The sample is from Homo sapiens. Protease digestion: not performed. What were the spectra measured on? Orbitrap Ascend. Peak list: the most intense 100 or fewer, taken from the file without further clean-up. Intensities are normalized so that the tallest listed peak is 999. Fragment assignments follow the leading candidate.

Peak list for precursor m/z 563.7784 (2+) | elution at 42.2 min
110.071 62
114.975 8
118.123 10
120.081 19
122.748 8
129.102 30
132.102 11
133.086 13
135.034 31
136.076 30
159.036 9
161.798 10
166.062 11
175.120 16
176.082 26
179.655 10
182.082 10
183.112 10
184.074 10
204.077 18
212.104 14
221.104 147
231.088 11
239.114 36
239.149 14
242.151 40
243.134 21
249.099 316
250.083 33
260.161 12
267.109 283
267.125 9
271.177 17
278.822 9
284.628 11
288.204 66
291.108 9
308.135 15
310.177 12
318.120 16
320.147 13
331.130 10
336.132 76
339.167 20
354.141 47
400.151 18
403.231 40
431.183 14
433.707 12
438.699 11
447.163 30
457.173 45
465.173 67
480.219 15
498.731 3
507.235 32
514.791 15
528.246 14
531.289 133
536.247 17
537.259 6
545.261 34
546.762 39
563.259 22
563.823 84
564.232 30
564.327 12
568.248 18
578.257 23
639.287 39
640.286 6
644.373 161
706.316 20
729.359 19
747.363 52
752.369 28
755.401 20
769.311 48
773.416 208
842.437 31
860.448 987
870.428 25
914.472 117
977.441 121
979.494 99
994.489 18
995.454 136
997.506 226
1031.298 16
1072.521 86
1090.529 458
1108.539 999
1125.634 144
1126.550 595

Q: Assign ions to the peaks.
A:
y7+	860.45
p+	1126.55
b2-H2O+	249.10
b2+	267.11
y8+	997.51
y6+	773.42
y5+	644.37
b8+	995.45
y4+	531.29
b8-H2O+	977.44
y8-H2O+	979.49
b3-H2O+	336.13
b4-H2O+	465.17
y2+	288.20
imm. H	110.07
b3+	354.14
internal LQ	242.15
y3+	403.23
a2+	239.11
y7-H2O+	842.44
b5-H2O+	578.26
internal EL	243.13
b6-H2O+	706.32
y6-H2O+	755.40
y2-NH3+	271.18
y1+	132.10

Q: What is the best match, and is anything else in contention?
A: EHSELQDRL
Reliability: high, 99%

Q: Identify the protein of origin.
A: B-cell receptor-associated protein 29 (BCAP29, Q9UHQ4), residues 225 to 233.